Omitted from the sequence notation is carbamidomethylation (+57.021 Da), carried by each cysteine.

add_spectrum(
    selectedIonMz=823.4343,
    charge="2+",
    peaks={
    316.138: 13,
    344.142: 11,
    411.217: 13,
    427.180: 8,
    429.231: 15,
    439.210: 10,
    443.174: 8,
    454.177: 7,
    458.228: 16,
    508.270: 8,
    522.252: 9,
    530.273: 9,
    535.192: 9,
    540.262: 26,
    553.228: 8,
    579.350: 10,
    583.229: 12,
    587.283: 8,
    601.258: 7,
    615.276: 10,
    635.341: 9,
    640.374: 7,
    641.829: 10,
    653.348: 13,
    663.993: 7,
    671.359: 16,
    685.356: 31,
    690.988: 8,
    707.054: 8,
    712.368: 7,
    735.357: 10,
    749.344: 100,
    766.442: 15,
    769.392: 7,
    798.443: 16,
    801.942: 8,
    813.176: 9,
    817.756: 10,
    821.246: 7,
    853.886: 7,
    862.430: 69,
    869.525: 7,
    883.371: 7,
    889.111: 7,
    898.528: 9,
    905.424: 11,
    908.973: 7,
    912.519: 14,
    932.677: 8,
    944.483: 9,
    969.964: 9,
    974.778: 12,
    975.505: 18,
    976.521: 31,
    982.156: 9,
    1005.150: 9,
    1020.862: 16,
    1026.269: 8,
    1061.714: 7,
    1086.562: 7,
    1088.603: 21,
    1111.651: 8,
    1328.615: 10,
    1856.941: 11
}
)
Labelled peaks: 553.228 = y5, 749.344 = y7 +PV, 862.430 = y8 +L, 975.505 = y9 +L, 1088.603 = y10 +L, 344.142 = b3 +EDV, 671.359 = b6 +LTL, 439.210 = b4-18, 540.262 = b5-18, 653.348 = b6-18, 766.442 = b7-18, 429.231 = internal-DVLT
Top hit: EDVLTLLLPVM(+15.99)GDSK (fairly confident)
PTMs: oxidation on M11 | Molecular formula: C72H124N16O25S | Theoretical neutral mass: 1644.8644 Da | Error: -6.3 ppm | Backbone bonds with an ion: 6 of 14 | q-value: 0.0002 | Organism: Mus musculus | Order not shown by the fragments: E1-V3, L4-T5, P9-V10, M11-K15

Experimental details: Biological source: Mus musculus. Sample details: material: sperm from caudal epididymis; time: 8 weeks old; multiplexed genotypes: Tmem232 knockout and wild type. Protein cleavage by trypsin. Measurements were performed with timsTOF Pro as the instrument. Charge deconvolution was applied to those fragments whose charge was readable.